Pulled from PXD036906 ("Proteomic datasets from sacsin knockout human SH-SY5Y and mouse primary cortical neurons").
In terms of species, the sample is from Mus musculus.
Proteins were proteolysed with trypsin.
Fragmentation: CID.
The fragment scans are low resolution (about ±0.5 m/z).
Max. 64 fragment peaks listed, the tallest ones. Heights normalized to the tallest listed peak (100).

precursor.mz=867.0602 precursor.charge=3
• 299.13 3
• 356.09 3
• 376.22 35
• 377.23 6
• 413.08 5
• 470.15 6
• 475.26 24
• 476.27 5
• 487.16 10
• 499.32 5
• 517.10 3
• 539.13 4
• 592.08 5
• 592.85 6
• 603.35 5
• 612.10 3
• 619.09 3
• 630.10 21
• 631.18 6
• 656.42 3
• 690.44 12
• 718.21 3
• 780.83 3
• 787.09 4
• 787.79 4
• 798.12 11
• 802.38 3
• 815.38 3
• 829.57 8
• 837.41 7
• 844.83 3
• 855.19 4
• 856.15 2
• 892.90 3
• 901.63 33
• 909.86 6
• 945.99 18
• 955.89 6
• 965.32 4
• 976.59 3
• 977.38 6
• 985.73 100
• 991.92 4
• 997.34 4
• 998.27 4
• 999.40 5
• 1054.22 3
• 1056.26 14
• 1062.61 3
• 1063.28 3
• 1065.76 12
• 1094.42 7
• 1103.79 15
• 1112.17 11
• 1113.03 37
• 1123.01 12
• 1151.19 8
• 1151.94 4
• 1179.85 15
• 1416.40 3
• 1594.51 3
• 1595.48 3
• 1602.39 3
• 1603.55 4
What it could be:
* (ac)-AGAGGGGC(cam)PAGGNDFQWC(cam)FSQVK(tmt) | 99%
Mods: acetylation on the N-terminus, carbamidomethylation on C8, carbamidomethylation on C18 and a TMT 6/10/11-plex tag on K23
Precursor error: +0.2 ppm
Backbone bonds with an ion: 16 of 22
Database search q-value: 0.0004
From protein: Serine/threonine-protein phosphatase 2A 55 kDa regulatory subunit B delta isoform (Ppp2r2d, Q925E7)
Taxon: Mus musculus
Neutral mass: 2598.159 Da
Stretches of unproven order: A1-A3, P9-A10, G12-F15
Peak identities: {"299.13": "b4", "356.09": "b5", "376.22": "y1", "377.23": "y1 M+1", "413.08": "b6", "470.15": "b7", "475.26": "y2", "476.27": "y2 M+1", "499.32": "y6^2", "603.35": "y3", "612.10": "b8-H2O", "630.10": "b8", "631.18": "b8 M+1", "656.42": "y8^2", "690.44": "y4", "798.12": "b10", "837.41": "y5", "855.19": "b11", "856.15": "b11 M+1", "901.63": "y13^2", "985.73": "y15^2", "997.34": "y6", "1065.76": "y16^2", "1103.79": "b22-H2O^2 or b22-NH3^2", "1112.17": "b22^2", "1123.01": "y18^2", "1151.19": "y19^2", "1179.85": "y20^2", "1416.40": "b16"}